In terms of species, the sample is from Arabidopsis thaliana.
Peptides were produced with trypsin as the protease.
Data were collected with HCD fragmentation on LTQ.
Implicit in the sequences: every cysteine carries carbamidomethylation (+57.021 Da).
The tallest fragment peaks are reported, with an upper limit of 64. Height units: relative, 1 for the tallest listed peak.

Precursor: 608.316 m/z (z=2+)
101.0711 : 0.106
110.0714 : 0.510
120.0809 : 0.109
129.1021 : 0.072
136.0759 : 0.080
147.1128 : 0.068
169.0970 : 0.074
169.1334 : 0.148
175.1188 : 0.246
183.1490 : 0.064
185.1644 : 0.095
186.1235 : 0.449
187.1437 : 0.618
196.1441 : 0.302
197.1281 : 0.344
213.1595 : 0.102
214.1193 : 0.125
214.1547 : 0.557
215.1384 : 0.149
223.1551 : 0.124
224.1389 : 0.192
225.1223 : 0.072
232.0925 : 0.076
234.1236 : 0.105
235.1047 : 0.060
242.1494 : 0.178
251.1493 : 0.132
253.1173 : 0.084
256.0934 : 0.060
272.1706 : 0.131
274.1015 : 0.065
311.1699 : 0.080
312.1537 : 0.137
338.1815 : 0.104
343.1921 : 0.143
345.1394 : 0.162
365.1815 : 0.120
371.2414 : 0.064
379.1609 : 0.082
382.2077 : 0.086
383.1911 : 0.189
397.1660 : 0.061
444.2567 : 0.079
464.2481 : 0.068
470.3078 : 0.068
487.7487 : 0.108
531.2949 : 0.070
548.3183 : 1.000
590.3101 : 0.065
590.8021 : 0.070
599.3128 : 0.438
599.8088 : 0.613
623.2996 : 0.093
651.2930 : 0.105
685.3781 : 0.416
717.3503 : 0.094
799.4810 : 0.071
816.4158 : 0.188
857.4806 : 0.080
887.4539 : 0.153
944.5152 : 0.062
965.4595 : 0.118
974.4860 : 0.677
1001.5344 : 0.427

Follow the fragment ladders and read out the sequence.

The uncharged mass of the precursor at m/z 608.316 (2+) is 1214.617 Da.

y series, read from the C-terminus, beginning at water plus a proton (19.018):
y1 175.1188: +156.1010 = R
y2 338.1815: +163.0627 = Y
y4 548.3183: +210.1368 = maybe L/I + P; order not shown
y5 685.3781: +137.0598 = H
y6 816.4158: +131.0377 = M
y7 887.4539: +71.0381 = A
y8 974.4860: +87.0321 = S
Difference between MH+ and the last y ion: 241.14 = maybe L/I + Q; order not shown

Putting the steps together: [gap 241.14]SAMH[gap 210.1368]YR. This is not a full sequence.

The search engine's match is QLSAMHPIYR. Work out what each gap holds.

QL accounts for the 241.14 gap (calc. 241.143).
PI accounts for the 210.1368 gap (calc. 210.137).
Peptide mass: 1214.623 Da (calculated).

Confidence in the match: confident
Peak assignments: {"548.3183": "y4", "974.4860": "y8", "599.8088": "parent-NH3++", "214.1547": "a2", "110.0714": "imm. H", "599.3128": "parent-H2O++", "685.3781": "y5", "175.1188": "y1", "224.1389": "b2-H2O", "383.1911": "b7++", "816.4158": "y6", "242.1494": "b2", "887.4539": "y7", "343.1921": "y5++", "312.1537": "b3-NH3", "487.7487": "y8++", "101.0711": "a1", "651.2930": "b6-NH3", "338.1815": "y2", "382.2077": "b4-H2O", "311.1699": "b3-H2O", "136.0759": "imm. Y", "225.1223": "b2-NH3", "531.2949": "y4-NH3"}